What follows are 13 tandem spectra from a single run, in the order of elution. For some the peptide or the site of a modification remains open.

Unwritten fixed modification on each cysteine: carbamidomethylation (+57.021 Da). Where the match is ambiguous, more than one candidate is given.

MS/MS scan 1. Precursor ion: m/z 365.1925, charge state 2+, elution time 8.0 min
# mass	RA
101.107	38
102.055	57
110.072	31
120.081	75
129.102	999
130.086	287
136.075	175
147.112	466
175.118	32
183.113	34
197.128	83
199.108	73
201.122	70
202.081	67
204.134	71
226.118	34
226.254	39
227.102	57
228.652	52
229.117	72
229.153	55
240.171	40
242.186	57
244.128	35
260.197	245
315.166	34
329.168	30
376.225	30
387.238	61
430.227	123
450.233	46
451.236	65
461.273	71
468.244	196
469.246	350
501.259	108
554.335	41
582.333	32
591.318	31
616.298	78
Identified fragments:
129.102: y1-H2O+
147.112: y1+
130.086: y1-NH3+
430.227: y4+
501.259: y5+
616.298: y6+
229.117: b2+
204.134: y2+
201.122: a2+
102.055: immonium E
101.107: immonium K
315.166: y3-H2O+
Top hit: LDAPEGK - 70%; or EVAPGEK - 25%
Another sequence also explains some of the peaks.

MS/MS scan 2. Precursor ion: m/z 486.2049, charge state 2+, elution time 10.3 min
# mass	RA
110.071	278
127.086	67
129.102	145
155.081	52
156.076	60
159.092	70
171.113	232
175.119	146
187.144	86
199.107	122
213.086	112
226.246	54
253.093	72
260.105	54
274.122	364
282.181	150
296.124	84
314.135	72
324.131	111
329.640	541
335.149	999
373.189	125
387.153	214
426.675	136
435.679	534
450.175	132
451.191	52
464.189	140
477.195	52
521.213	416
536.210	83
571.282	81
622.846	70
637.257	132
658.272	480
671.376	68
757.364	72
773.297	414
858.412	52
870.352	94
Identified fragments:
335.149: y2+
329.640: y5++
435.679: y7++
658.272: y5+
521.213: y4+
773.297: y6+
110.071: immonium H
171.113: a2+
387.153: y6++
175.119: y1+
426.675: y7-H2O++
637.257: b6+
450.175: y3+
199.107: b2+
213.086: int. PD
324.131: int. DHA
870.352: y7+
296.124: b3-H2O+
536.210: int. PDHAD
314.135: b3+
253.093: int. DH
451.191: b4+
477.195: prec-H2O++
Top hit: TPDHADCR - 99%
Calculated mass: 970.3927 Da | Error: +2.6 ppm | Share of listed intensity explained: 76%

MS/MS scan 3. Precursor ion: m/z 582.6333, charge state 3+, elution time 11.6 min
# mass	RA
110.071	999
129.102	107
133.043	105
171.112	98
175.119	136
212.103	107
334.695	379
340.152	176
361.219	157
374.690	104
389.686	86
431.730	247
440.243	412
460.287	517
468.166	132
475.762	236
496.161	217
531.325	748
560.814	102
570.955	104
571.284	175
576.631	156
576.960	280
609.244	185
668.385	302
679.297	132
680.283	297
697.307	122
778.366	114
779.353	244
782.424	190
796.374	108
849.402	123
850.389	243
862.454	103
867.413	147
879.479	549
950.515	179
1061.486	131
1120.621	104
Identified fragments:
110.071: immonium H
531.325: y5+
879.479: y8+
460.287: y4+
440.243: y8++
334.695: y6++
668.385: y6+
680.283: b6-NH3+
576.960: prec-NH3+++
431.730: y8-NH3++
779.353: b7-NH3+
850.389: b8-NH3+
475.762: y9++
496.161: b4-NH3+
782.424: y7+
609.244: b5-NH3+
950.515: y9+
340.152: b6-H2O++
361.219: y3+
576.631: prec-H2O+++
867.413: b8+
175.119: y1+
679.297: b6-H2O+
1061.486: b10-NH3+
849.402: b8-H2O+
697.307: b6+
778.366: b7-H2O+
796.374: b7+
212.103: int. PN
133.043: immonium C(cam)
1120.621: y11+
862.454: y8-NH3+
560.814: y11++
171.112: int. AV
389.686: b7-H2O++
Top hit: QSCHLAVAPNHAVVSR - 99%
Calculated mass: 1744.8791 Da | Error: -0.6 ppm | Share of listed intensity explained: 93%

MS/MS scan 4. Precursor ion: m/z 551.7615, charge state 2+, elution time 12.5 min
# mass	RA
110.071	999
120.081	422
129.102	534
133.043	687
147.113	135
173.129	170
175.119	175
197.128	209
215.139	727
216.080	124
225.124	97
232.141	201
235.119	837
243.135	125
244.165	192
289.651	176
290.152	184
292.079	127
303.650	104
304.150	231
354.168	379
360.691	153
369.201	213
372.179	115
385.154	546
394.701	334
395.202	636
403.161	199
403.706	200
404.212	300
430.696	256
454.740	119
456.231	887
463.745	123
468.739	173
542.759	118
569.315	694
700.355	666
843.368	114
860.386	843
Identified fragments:
110.071: immonium H
456.231: y4+
860.386: y7+
215.139: a2+
569.315: y5+
133.043: immonium C(cam)
700.355: y6+
395.202: int. ISHG
385.154: b3-H2O+
430.696: y7++
369.201: y3+
232.141: y2+
403.161: b3+
175.119: y1+
292.079: int. CM
243.135: b2+
542.759: prec-H2O++
843.368: y7-NH3+
225.124: b2-H2O+
Top hit: ELCMISHGR - 99%
Calculated mass: 1101.5059 Da | Error: +2.3 ppm | Share of listed intensity explained: 61%

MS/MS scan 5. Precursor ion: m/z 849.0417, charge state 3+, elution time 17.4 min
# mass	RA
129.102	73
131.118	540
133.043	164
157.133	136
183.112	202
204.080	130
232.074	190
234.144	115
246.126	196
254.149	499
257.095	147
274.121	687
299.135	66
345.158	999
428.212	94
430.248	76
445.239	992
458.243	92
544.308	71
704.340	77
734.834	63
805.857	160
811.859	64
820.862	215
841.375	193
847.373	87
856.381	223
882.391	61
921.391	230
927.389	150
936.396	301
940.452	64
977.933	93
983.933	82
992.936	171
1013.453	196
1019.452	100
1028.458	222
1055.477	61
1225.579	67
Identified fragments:
445.239: y4+
133.043: immonium C(cam)
234.144: y2+
428.212: y4-NH3+
704.340: y6+
129.102: y1-H2O+
544.308: y5+
882.391: y16++
Top hit: S[+79.9663]RLCALCAGDDQGLDKCVPNSK at M+1 - 60%

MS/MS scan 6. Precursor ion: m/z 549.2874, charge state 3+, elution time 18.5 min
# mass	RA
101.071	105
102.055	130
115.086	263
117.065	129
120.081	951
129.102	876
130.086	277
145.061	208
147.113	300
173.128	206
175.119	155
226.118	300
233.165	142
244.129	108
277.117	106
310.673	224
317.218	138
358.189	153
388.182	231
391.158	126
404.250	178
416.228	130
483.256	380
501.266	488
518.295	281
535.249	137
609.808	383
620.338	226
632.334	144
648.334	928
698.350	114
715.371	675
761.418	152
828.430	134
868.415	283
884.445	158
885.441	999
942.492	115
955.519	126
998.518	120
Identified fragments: no assignments
Top hit: unassigned

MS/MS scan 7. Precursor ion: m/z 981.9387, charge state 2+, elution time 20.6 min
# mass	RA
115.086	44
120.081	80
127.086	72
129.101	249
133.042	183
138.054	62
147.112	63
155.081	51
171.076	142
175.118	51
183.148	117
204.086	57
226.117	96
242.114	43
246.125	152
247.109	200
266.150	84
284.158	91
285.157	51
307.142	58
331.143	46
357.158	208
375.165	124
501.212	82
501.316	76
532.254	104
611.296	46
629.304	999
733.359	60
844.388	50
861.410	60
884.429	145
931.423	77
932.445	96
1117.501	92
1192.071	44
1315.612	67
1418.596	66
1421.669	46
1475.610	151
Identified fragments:
629.304: y5+
129.101: y1-H2O+
357.158: b3-H2O+
133.042: immonium C(cam)
1475.610: y13+
375.165: b3+
532.254: y4+
226.117: int. QP
1117.501: y9+
931.423: y8+
1418.596: y12+
147.112: y1+
307.142: y2+
844.388: y7+
331.143: int. CIG
Top hit: LTCIGN[+0.9840]GEWSSQPPQCK - 95%
Calculated mass: 1961.8611 Da | Error: +0.9 ppm | Share of listed intensity explained: 56%

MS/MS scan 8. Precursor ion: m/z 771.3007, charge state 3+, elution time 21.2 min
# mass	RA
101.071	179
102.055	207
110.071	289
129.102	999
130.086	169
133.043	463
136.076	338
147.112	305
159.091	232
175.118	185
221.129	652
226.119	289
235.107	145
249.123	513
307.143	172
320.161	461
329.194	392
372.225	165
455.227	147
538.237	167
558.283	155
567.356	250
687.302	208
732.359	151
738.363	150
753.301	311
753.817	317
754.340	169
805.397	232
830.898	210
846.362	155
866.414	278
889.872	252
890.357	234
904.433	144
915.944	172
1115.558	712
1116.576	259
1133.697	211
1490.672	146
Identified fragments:
129.102: y1-H2O+
133.043: immonium C(cam)
136.076: immonium Y
753.301: y11++
147.112: y1+
889.872: y13++
159.091: immonium W
102.055: a1+
101.071: immonium Q
307.143: y2+
130.086: y1-NH3+
538.237: y8++
846.362: y12++
Top hit: EDCQSWWEDCRTSYTCK at M+1 - 90%
Calculated mass: 2309.8776 Da | Share of listed intensity explained: 35%

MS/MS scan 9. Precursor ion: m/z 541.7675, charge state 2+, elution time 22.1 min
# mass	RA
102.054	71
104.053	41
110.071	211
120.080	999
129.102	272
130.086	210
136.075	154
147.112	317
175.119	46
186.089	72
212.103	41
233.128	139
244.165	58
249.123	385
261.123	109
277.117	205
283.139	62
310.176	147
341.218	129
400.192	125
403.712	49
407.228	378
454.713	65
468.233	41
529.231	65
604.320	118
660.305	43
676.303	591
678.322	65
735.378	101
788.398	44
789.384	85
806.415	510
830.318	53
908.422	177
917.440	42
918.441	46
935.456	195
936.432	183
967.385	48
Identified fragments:
120.080: immonium F
676.303: b6+
806.415: y7+
249.123: a2+
407.228: y3+
147.112: y1+
129.102: y1-H2O+
130.086: y1-NH3+
277.117: b2+
935.456: y8+
136.075: immonium Y
310.176: y2+
233.128: int. PY-CO
400.192: int. AGRD
261.123: int. PY
735.378: y6+
789.384: y7-NH3+
102.054: immonium E
403.712: y7++
918.441: y8-H2O+ isotope
788.398: y7-H2O+
917.440: y8-H2O+
468.233: y8++
Top hit: FEAGRDPYK - 99%
Calculated mass: 1081.5193 Da | Error: +1.1 ppm | Share of listed intensity explained: 78%

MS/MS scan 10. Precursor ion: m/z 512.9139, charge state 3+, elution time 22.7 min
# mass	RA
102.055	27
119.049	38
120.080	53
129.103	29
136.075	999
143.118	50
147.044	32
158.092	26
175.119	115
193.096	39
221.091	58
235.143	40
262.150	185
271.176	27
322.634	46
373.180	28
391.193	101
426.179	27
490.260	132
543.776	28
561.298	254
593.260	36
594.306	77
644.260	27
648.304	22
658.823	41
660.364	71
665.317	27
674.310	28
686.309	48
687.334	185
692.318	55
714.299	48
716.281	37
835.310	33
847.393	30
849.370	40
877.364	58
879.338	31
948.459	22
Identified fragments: no assignments
Top hit: not identified

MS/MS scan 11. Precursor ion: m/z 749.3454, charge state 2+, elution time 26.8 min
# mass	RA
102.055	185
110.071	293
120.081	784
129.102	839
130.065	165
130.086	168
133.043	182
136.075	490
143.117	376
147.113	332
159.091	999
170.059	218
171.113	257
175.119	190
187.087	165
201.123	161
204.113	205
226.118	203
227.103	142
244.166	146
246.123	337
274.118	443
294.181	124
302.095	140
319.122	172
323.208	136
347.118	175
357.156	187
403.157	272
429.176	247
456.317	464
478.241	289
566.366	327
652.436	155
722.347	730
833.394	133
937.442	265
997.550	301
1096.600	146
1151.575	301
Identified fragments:
159.091: immonium W
129.102: y1-H2O+
120.081: immonium F
722.347: y5+
147.113: y1+
1151.575: y9+
937.442: y7+
429.176: int. PEW[+15.9949]
102.055: immonium E
133.043: immonium C(cam)
347.118: b2+
319.122: a2+
130.086: y1-NH3+
294.181: y2+
Top hit: WCTISQPEW[+15.9949]FK - 40%; or WCTISQP[+15.9949]EWFK - 35%
The fragments leave the site open.

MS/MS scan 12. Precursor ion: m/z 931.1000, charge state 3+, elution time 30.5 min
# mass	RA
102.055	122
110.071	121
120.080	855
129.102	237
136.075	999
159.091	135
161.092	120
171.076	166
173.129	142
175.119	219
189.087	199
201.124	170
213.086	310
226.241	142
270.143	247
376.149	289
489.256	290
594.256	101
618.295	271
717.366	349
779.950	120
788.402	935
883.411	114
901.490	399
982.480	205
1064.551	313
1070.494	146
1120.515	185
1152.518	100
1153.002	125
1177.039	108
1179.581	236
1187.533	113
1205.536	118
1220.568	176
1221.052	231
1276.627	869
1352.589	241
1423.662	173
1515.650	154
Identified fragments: no assignments
Top hit: not identified

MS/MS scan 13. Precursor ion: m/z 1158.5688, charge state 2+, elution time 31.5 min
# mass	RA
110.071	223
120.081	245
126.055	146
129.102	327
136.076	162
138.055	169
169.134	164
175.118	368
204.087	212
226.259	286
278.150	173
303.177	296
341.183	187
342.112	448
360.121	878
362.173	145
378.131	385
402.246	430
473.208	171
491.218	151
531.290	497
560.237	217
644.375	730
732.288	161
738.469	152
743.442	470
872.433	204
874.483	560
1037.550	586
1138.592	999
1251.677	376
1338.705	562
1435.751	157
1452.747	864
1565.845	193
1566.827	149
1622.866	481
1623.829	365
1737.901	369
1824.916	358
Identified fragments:
1138.592: y9+
360.121: b3-H2O+
1452.747: y12+
644.375: y5+
1037.550: y8+
1338.705: y11+
874.483: y7+
531.290: y4+
1622.866: y14+
743.442: y6+
402.246: y3+
378.131: b3+
1251.677: y10+
1737.901: y15+
175.118: y1+
1824.916: y16+
303.177: y2+
560.237: b5-H2O+
1565.845: y13+
473.208: b4-H2O+
136.076: immonium Y
732.288: b7-H2O+
1435.751: y12-NH3+
491.218: b4+
362.173: int. TM[+15.9949]L
Top hit: ETM[+15.9949]LSDGLNSLTYMVLEVQR at M+1 - 99%
Calculated mass: 2314.1185 Da | Share of listed intensity explained: 75%

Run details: Digestion of the proteins employed trypsin. Instrument = Orbitrap Exploris 480.